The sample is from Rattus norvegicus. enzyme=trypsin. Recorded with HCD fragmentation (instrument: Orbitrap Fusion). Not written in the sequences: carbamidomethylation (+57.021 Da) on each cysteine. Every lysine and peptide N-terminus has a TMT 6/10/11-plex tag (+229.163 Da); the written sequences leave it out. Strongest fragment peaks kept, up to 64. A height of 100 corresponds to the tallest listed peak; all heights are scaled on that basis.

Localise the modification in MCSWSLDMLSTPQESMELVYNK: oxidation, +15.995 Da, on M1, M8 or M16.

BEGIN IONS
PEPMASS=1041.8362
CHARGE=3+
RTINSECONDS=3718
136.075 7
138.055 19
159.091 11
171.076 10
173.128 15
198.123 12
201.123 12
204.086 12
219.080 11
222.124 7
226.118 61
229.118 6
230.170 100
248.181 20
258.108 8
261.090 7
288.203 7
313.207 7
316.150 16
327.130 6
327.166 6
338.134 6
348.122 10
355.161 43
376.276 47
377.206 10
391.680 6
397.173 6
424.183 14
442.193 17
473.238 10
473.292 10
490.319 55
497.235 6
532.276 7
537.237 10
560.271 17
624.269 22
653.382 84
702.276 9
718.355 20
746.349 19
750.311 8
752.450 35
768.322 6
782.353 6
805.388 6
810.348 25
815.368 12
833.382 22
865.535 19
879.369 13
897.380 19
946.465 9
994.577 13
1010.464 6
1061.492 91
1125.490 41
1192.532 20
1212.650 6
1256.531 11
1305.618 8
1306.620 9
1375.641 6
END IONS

Modification site M1, peptide M[+15.9949]CSWSLDMLSTPQESMELVYNK. It is M1, and not M8, that fits b3 at 624.269, b4 at 810.348 and b7 at 1125.490. It is M1, and not M16, that fits b3 at 624.269, b4 at 810.348 and b7 at 1125.490.

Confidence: secure
Explained peaks: y1 (376.276) | y2 (490.319) | y3 (653.382) | y4 (752.450) | y5 (865.535) | y6 (994.577) | y8 (1212.650) | b1 (377.206) | b2 (537.237) | b3 (624.269) | b4 (810.348) | b5 (897.380) | b6 (1010.464) | b7 (1125.490) | b8 (1256.531) | y2-NH3 (473.292) | b2-CH4SO (473.238) | b3-CH4SO (560.271) | b4-CH4SO (746.349) | b5-CH4SO (833.382) | b5-H2O (879.369) | b6-CH4SO (946.465) | b7-CH4SO (1061.492) | b8-CH4SO (1192.532) | b9-CH4SO (1305.618) | a4 (782.353) | SLD internal (316.150) | TPQ internal (327.166) | ESM internal (348.122) | PQE internal (355.161) | PQES internal (442.193) | PQESME internal (702.276) | imm Y (136.075) | imm W (159.091) | tag ion (230.170) | b9-CH4SO isotope (1306.620)